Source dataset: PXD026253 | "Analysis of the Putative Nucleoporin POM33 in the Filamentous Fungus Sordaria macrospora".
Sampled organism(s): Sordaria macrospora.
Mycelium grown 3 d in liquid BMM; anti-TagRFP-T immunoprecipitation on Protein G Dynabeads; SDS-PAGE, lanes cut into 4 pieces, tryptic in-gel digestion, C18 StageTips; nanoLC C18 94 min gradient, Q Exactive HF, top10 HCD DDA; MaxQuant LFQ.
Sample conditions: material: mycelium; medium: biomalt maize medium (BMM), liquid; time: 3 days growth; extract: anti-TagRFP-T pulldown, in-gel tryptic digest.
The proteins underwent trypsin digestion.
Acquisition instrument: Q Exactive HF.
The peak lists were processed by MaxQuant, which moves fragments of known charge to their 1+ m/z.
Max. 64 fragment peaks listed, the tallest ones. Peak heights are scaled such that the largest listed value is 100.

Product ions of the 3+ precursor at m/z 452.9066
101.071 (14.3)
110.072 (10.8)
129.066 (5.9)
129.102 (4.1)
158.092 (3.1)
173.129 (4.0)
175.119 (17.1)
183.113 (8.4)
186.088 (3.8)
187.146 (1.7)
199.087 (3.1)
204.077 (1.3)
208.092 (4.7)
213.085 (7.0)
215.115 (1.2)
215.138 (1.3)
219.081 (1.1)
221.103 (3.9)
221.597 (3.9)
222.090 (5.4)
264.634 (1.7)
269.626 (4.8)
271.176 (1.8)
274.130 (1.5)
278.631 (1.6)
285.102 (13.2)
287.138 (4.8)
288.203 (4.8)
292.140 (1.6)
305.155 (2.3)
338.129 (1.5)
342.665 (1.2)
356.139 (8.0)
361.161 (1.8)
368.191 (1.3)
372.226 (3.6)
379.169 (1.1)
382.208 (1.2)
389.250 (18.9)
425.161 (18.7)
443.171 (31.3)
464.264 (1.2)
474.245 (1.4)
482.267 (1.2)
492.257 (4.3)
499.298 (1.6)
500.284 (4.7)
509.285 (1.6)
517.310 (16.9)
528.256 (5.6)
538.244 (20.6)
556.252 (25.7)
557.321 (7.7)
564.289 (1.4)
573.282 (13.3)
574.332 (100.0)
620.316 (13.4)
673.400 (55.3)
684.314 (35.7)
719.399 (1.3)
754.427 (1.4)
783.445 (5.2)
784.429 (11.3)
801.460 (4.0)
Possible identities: {"HM[Oxidation]ASLQVGQTIR": 0.99}
Calculated mass: 1355.6980 Da; Explained intensity: 85%; Cleavages seen: 10 of 11; Protein: NADH-cytochrome b5 reductase (SMACR_08879, A0A8S9A0G8); Residues: 147-158; Residues whose order the peaks leave open: H1-M2
Fragment annotation:
ion	m/z
y5	574.332
y6	673.400
b6	684.314
b4	443.171
b5	556.252
b5-H2O	538.244
y3	389.250
b4-H2O	425.161
y1	175.119
y4	517.310
Imm-Q	101.071
b6-CH4SO	620.316
b2	285.102
y7-NH3	784.429
Imm-H	110.072
b3	356.139
b4-H2O++	213.085
b4++	222.090
y7-H2O	783.445
y2	288.203
b5-H2O++	269.626
int GQT	287.138
y4-NH3	500.284
b5-CH4SO	492.257
y7	801.460
b2-CH4SO	221.103
int GQ	186.088
y3-NH3	372.226
y1-NH3	158.092
y2-NH3	271.176
int TI-CO	187.146
b3-CH4SO	292.140
y4-H2O	499.298
b5++	278.631
b3-H2O	338.129
int TI	215.138
int M[Oxidation]A	219.081